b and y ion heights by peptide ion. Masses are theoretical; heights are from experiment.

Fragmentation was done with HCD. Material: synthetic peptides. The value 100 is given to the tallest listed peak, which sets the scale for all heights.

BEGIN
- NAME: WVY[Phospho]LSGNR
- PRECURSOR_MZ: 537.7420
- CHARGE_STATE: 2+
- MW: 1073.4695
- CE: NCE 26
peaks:
* 175.119: 3 (y1)
* 286.155: 20 (b2)
* 289.162: 2 (y2)
* 346.183: 7 (y3)
* 433.215: 19 (y4)
* 444.702: 8 (y7(2+))
* 546.299: 18 (y5)
* 642.269: 4 (b4)
* 729.301: 1 (b5)
* 789.329: 100 (y6)
* 888.398: 27 (y7)
END

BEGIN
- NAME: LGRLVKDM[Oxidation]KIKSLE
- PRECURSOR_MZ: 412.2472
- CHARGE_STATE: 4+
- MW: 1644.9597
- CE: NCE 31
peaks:
* 148.060: 77 (y1)
* 171.113: 3 (b2)
* 261.145: 6 (y2)
* 270.187: 1 (b5(2+))
* 327.214: 13 (b3)
* 334.234: 5 (b6(2+))
* 348.177: 2 (y3)
* 353.211: 2 (b9(3+))
* 359.229: 6 (y6(2+))
* 390.906: 2 (b10(3+))
* 391.748: 83 (b7(2+))
* 432.747: 37 (y7(2+))
* 433.604: 7 (b11(3+))
* 440.298: 7 (b4)
* 462.615: 36 (b12(3+))
* 476.271: 18 (y4)
* 500.309: 26 (b13(3+))
* 511.632: 100 (y13(3+))
* 529.313: 18 (b9(2+))
* 539.366: 21 (b5)
* 554.308: 4 (y9(2+))
* 585.855: 7 (b10(2+))
* 589.356: 14 (y5)
* 603.842: 2 (y10(2+))
* 649.902: 6 (b11(2+))
* 667.461: 7 (b6)
* 693.419: 10 (b12(2+))
* 717.451: 5 (y6)
* 782.488: 4 (b7)
END

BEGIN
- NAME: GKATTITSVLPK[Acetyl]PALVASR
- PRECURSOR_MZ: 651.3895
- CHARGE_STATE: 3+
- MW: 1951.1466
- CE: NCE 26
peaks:
* 186.124: 2 (b2)
* 333.188: 2 (y3)
* 357.219: 13 (y7(2+))
* 358.208: 1 (b4)
* 430.248: 2 (b9(2+))
* 432.257: 4 (y4)
* 442.272: 3 (y8(2+))
* 459.256: 1 (b5)
* 490.798: 100 (y9(2+))
* 545.341: 4 (y5)
* 547.340: 14 (y10(2+))
* 572.340: 4 (b6)
* 616.378: 4 (y6)
* 620.369: 2 (b12(2+))
* 673.388: 2 (b7)
* 713.430: 81 (y7)
* 760.420: 6 (b8)
* 859.488: 28 (b9)
* 883.536: 4 (y8)
* 972.572: 37 (b10)
* 980.589: 75 (y9)
* 1093.673: 2 (y10)
* 1239.731: 5 (b12)
END

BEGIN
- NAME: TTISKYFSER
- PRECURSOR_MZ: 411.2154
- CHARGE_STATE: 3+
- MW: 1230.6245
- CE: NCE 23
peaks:
* 203.103: 21 (b2)
* 351.166: 1 (y5(2+))
* 391.194: 10 (y3)
* 415.214: 10 (y6(2+))
* 458.730: 39 (y7(2+))
* 515.272: 100 (y8(2+))
* 538.262: 9 (y4)
* 565.796: 30 (y9(2+))
* 701.325: 11 (y5)
* 829.420: 2 (y6)
* 916.452: 4 (y7)
END

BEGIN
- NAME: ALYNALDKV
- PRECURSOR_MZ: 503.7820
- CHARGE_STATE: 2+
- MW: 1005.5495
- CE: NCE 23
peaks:
* 118.086: 6 (y1)
* 185.128: 36 (b2)
* 246.181: 5 (y2)
* 348.192: 6 (b3)
* 361.208: 9 (y3)
* 411.721: 25 (y7(2+))
* 445.243: 4 (b8(2+))
* 462.235: 4 (b4)
* 468.263: 7 (y8(2+))
* 474.292: 12 (y4)
* 533.272: 7 (b5)
* 545.329: 14 (y5)
* 646.356: 4 (b6)
* 659.372: 30 (y6)
* 761.383: 6 (b7)
* 822.436: 100 (y7)
* 889.478: 7 (b8)
* 935.520: 3 (y8)
END

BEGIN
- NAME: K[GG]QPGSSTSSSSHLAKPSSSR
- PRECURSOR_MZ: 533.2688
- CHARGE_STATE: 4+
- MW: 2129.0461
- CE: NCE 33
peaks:
* 175.119: 3 (y1)
* 263.143: 1 (b4(2+))
* 267.138: 17 (y5(2+))
* 306.659: 2 (b5(2+))
* 328.186: 2 (y9(3+))
* 331.185: 2 (y6(2+))
* 349.183: 3 (y3)
* 350.175: 1 (b6(2+))
* 357.196: 1 (y10(3+))
* 366.704: 1 (y7(2+))
* 371.204: 38 (b2)
* 386.207: 2 (y11(3+))
* 415.218: 3 (y12(3+))
* 423.246: 4 (y8(2+))
* 436.215: 7 (y4)
* 444.229: 7 (y13(3+))
* 468.257: 1 (b3)
* 477.911: 5 (y14(3+))
* 491.775: 11 (y9(2+))
* 506.922: 2 (y15(3+))
* 525.278: 5 (b4)
* 533.268: 70 (y5)
* 535.291: 13 (y10(2+))
* 578.807: 28 (y11(2+))
* 587.290: 100 (y18(3+))
* 612.310: 12 (b5)
* 622.323: 57 (y12(2+))
* 661.363: 18 (y6)
* 665.839: 94 (y13(2+))
* 699.342: 12 (b6)
* 716.363: 31 (y14(2+))
* 732.400: 31 (y7)
* 759.879: 21 (y15(2+))
* 799.400: 1 (b15(2+))
* 800.390: 4 (b7)
* 803.395: 20 (y16(2+))
* 831.906: 28 (y17(2+))
* 845.484: 12 (y8)
* 880.432: 5 (y18(2+))
* 982.543: 3 (y9)
* 1069.575: 2 (y10)
END

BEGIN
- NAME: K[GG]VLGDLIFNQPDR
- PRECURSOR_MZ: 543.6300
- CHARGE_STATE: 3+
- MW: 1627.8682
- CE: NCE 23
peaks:
* 175.119: 3 (y1)
* 258.132: 2 (y4(2+))
* 315.154: 8 (y5(2+))
* 342.214: 4 (b2)
* 370.719: 5 (b6(2+))
* 387.199: 53 (y3)
* 388.688: 42 (y6(2+))
* 427.261: 11 (b7(2+))
* 445.230: 7 (y7(2+))
* 455.298: 3 (b3)
* 500.795: 7 (b8(2+))
* 501.772: 1 (y8(2+))
* 512.319: 2 (b4)
* 515.257: 19 (y4)
* 557.816: 5 (b9(2+))
* 621.846: 12 (b10(2+))
* 627.346: 11 (b5)
* 629.300: 54 (y5)
* 644.338: 2 (y11(2+))
* 740.430: 100 (b6)
* 776.369: 77 (y6)
* 853.514: 67 (b7)
* 889.453: 4 (y7)
* 1000.583: 9 (b8)
* 1114.625: 2 (b9)
END

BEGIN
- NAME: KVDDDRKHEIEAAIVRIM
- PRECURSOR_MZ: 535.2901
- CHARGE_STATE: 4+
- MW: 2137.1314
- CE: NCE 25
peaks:
* 150.058: 64 (y1)
* 316.202: 18 (y5(2+))
* 412.883: 14 (b10(3+))
* 419.243: 9 (y3)
* 455.897: 23 (b11(3+))
* 458.225: 14 (b4)
* 479.576: 36 (b12(3+))
* 503.255: 73 (b13(3+))
* 518.312: 68 (y4)
* 540.950: 27 (b14(3+))
* 560.979: 41 (y14(3+))
* 618.820: 14 (b10(2+))
* 626.006: 9 (b16(3+))
* 631.396: 45 (y5)
* 663.701: 5 (b17(3+))
* 670.686: 14 (y17(3+))
* 683.341: 18 (b11(2+))
* 702.433: 14 (y6)
* 718.860: 23 (b12(2+))
* 754.379: 100 (b13(2+))
* 773.470: 14 (y7)
* 810.921: 5 (b14(2+))
END

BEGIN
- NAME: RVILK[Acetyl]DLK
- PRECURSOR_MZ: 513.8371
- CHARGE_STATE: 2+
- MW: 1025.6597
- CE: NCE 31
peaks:
* 147.113: 22 (y1)
* 256.177: 1 (b2)
* 260.197: 45 (y2)
* 326.729: 5 (b5(2+))
* 369.261: 4 (b3)
* 375.224: 4 (y3)
* 384.242: 3 (b6(2+))
* 482.345: 9 (b4)
* 545.329: 2 (y4)
* 652.450: 7 (b5)
* 658.413: 2 (y5)
* 767.477: 100 (b6)
* 771.497: 2 (y6)
* 880.561: 18 (b7)
END

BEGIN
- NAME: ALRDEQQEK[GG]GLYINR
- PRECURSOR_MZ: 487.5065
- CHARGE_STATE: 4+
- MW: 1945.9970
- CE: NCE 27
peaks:
* 175.119: 8 (y1)
* 185.128: 5 (b2)
* 201.627: 6 (y3(2+))
* 283.158: 16 (y4(2+))
* 289.162: 58 (y2)
* 293.153: 2 (b5(2+))
* 341.230: 2 (b3)
* 357.182: 13 (b6(2+))
* 402.246: 100 (y3)
* 421.212: 6 (b7(2+))
* 456.257: 8 (b4)
* 485.733: 3 (b8(2+))
* 489.280: 11 (y7(2+))
* 553.801: 5 (y8(2+))
* 565.309: 84 (y4)
* 585.299: 21 (b5)
* 588.299: 4 (y13(3+))
* 606.802: 5 (b9(2+))
* 635.313: 7 (b10(2+))
* 691.855: 15 (b11(2+))
* 713.358: 26 (b6)
* 735.415: 26 (y6)
* 773.386: 8 (b12(2+))
* 841.416: 14 (b7)
* 970.459: 19 (b8)
END

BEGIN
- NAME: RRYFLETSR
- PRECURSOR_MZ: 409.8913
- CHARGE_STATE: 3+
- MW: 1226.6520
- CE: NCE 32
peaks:
* 157.108: 24 (b2(2+))
* 175.119: 64 (y1)
* 182.103: 2 (y3(2+))
* 238.640: 7 (b3(2+))
* 262.151: 20 (y2)
* 312.174: 8 (b4(2+))
* 313.210: 3 (b2)
* 363.199: 74 (y3)
* 368.716: 12 (b5(2+))
* 433.238: 38 (b6(2+))
* 483.761: 12 (b7(2+))
* 492.241: 100 (y4)
* 527.277: 14 (b8(2+))
* 536.283: 37 (y8(2+))
* 605.325: 46 (y5)
* 623.341: 2 (b4)
* 752.394: 10 (y6)
* 915.457: 8 (y7)
END

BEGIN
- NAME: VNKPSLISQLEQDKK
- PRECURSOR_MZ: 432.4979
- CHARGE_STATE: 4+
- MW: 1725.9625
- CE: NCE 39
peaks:
* 138.108: 3 (y2(2+))
* 147.113: 58 (y1)
* 214.119: 12 (b2)
* 275.208: 100 (y2)
* 342.214: 6 (b3)
* 380.714: 5 (y6(2+))
* 390.235: 32 (y3)
* 488.259: 13 (y8(2+))
* 518.293: 39 (y4)
* 526.298: 8 (b5)
* 639.382: 31 (b6)
* 647.336: 57 (y5)
* 752.466: 4 (b7)
* 760.420: 61 (y6)
* 888.479: 5 (y7)
* 975.511: 45 (y8)
* 1088.595: 8 (y9)
* 1288.711: 3 (y11)
END